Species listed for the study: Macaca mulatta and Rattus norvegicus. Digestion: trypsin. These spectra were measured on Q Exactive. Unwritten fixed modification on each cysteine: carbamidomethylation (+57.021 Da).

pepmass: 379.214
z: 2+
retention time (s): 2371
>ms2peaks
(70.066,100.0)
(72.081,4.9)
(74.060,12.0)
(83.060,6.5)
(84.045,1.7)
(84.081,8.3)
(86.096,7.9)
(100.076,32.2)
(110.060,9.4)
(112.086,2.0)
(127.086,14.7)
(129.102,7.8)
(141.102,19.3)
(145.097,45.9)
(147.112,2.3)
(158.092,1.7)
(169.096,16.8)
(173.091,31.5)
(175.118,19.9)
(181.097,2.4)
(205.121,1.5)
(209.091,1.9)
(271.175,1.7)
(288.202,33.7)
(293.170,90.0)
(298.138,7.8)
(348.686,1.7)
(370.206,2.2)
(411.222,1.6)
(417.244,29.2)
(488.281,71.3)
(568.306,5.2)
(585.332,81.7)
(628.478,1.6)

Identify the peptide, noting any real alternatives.
ATPAELR
Probability: 0.99

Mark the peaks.
70.066 immonium P, 74.060 immonium T, 84.045 immonium E-H2O, 86.096 immonium L/I, 112.086 immonium R-NH3, 141.102 internal PA-CO, 145.097 a2, 158.092 y1-NH3, 169.096 internal PA, 173.091 b2, 175.118 y1, 271.175 y2-NH3, 288.202 y2, 293.170 y5^2, 298.138 internal PAE, 370.206 p-H2O^2, 411.222 internal PAEL, 417.244 y3, 488.281 y4, 568.306 y5-NH3, 585.332 y5

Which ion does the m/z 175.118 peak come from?
The signal at m/z 175.118 is annotated y1: the last residue (R), charge 1+.

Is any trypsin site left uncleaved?
No.